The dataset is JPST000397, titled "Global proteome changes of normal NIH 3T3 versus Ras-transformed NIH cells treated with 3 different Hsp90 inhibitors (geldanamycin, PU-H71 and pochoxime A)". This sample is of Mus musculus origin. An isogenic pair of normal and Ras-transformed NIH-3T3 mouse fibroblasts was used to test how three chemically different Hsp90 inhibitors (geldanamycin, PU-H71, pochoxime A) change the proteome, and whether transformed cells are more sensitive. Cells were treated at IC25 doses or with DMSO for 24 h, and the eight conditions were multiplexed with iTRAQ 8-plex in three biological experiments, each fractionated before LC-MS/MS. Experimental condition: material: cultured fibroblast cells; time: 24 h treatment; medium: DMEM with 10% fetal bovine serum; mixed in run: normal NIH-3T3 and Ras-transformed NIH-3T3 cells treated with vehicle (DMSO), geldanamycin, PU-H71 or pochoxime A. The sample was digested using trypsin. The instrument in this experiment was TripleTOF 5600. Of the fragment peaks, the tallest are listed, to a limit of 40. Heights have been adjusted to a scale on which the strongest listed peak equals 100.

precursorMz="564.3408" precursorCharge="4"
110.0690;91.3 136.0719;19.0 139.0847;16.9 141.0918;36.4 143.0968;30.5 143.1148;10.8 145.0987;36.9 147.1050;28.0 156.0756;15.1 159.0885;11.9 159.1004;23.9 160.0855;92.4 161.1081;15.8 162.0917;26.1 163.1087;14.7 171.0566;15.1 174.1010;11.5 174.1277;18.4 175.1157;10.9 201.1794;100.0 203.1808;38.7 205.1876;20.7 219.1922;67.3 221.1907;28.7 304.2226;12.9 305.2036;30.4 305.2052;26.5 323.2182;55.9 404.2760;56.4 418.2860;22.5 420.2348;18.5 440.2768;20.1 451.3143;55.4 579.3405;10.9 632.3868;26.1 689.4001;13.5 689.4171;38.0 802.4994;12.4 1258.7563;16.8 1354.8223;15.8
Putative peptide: (+304.21)-VLDGIPPPYDK(+304.21)K(+304.21)
Conf.: very high
Calculated mass: 2253.3501 Da
Explained intensity: 18%
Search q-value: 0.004
Neutral mass: 2253.334 Da
Stretches of unproven order: L2-D3, P8-K11
Explained peaks: b1 404.2760 | y1 451.3143 | b4 689.4171 | b3 632.3868 | imm(Y) 136.0719 | y5 1258.7563 | b5 802.4994